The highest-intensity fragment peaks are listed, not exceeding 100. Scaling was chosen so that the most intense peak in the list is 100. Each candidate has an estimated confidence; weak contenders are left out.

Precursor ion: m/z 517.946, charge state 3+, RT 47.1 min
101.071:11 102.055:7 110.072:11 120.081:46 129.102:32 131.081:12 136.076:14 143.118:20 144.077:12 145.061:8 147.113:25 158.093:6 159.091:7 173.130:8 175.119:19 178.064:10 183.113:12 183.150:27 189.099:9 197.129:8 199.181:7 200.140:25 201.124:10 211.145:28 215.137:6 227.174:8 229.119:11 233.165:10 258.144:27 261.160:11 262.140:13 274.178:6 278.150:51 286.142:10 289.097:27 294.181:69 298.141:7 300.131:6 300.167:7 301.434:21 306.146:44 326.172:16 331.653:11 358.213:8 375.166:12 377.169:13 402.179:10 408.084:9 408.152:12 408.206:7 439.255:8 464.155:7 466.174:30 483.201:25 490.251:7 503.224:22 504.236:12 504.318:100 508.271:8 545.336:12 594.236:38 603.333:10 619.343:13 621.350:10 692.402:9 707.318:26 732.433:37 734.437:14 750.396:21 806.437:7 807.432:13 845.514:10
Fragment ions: y1 = 147.113, y2 = 294.181, y4 = 504.318, y5 = 619.343, y6 = 732.433, y7 = 845.514, b2 = 306.146, b3 = 466.174, b4 = 594.236, b5 = 707.318, y1-H2O = 129.102, a1 = 131.081, a2 = 278.150, int. PI-CO = 183.150, int. LI-CO = 199.181, int. LD-CO = 201.124, int. PI = 211.145, int. LI = 227.174, int. LD = 229.119, int. IF-CO = 233.165, int. IF = 261.160, int. C[Carbamidomethyl]Q = 289.097, int. LDP = 326.172, int. PIF = 358.213, int. C[Carbamidomethyl]QL = 402.179, int. ILDP = 439.255, Imm-Q = 101.071, Imm-F = 120.081
Matches:
#1 [Carbamidomethyl]-TFC[Carbamidomethyl]QLILDPIFK, 0.70

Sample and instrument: The sample under study is from Equus caballus. The study examines how the proteome and transcriptome of the equine embryo change during maternal recognition of pregnancy. Embryos were collected by uterine flushing from mares on days 10 to 13 after ovulation, and proteins were compared mainly between small (≤5 mm) and large (≥7 mm) embryos. Recorded for this sample: material: embryo (conceptus). Digestion of the proteins employed trypsin. Fragmentation by HCD; spectra measured on Q Exactive HF.